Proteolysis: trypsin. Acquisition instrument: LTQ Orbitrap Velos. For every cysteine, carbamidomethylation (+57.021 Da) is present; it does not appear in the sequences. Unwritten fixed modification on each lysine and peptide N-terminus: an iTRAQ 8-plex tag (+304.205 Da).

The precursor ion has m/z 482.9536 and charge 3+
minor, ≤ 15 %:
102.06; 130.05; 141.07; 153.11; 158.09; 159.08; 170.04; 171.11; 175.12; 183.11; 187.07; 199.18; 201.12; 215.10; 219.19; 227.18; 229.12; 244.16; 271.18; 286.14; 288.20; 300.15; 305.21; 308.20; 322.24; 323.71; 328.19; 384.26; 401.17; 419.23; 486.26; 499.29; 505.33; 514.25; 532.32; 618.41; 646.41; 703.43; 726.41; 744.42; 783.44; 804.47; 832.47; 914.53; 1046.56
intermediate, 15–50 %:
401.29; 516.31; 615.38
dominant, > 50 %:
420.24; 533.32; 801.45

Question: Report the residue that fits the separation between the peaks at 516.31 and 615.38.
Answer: The residue matching the gap of 99.07 is valine (V), residue mass 99.07.

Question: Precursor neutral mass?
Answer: (m/z − 1.00728) × 3 = 1445.839 Da.

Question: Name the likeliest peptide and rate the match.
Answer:
  DLLGEVDILR [confident]

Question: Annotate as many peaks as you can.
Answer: 102.06 = imm(E), 158.09 = y1-NH3, 159.08 = int GE-CO, 171.11 = int LG, 175.12 = y1, 187.07 = int GE, 199.18 = int LL-CO, 201.12 = int EV-CO, 215.10 = int VD, 227.18 = int LL, 229.12 = int EV, 271.18 = y2-NH3, 286.14 = int GEV, 288.20 = y2, 300.15 = int LGE, 308.20 = y5++, 328.19 = int VDI, 384.26 = y3-NH3, 401.17 = int GEVD, 401.29 = y3, 420.24 = b1, 499.29 = y4-NH3, 505.33 = a2, 516.31 = y4, 533.32 = b2, 615.38 = y5, 618.41 = a3, 646.41 = b3, 703.43 = b4, 726.41 = y6-H2O, 744.42 = y6, 783.44 = y7-H2O, 801.45 = y7, 804.47 = a5, 832.47 = b5, 914.53 = y8, 1046.56 = b7

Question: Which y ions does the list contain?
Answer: y1, y2, y3, y4, y5, y6, y7 and y8.

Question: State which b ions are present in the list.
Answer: b1, b2, b3, b4, b5 and b7.